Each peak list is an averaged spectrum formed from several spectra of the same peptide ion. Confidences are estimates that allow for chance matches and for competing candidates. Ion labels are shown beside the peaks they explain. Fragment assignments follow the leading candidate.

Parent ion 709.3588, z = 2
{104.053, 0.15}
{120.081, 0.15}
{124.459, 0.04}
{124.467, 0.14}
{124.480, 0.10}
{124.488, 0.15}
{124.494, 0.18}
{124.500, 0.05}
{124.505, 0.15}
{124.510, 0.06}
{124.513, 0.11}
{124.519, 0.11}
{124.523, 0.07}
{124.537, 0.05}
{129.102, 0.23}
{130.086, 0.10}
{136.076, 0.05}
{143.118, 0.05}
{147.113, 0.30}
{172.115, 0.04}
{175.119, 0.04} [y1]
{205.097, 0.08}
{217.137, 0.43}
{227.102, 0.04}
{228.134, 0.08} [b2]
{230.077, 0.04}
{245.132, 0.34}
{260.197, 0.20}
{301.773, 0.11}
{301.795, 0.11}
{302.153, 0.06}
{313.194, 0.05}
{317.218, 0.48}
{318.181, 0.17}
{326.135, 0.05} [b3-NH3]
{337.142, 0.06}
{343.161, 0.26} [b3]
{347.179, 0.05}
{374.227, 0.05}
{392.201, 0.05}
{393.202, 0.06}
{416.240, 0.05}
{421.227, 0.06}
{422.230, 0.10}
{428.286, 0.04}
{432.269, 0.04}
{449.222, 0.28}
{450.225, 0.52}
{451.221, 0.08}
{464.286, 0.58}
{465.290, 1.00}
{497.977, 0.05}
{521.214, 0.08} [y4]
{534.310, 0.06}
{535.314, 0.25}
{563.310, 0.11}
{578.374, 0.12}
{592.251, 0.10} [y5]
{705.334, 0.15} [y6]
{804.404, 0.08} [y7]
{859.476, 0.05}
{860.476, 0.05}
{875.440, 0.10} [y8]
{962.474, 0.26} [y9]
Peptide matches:
* LNDISAVLAGC[Carbamidomethyl]ER | good
Calculated mass: 1416.7031 Da | Bond coverage: 9 of 12 | Source protein: Voltage-dependent anion channel-forming protein YneE (yneE, P76146) | Order not shown by the fragments: L1-N2, G10-E12

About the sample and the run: The analysed material came from Escherichia coli. MS2 fragmentation method: HCD.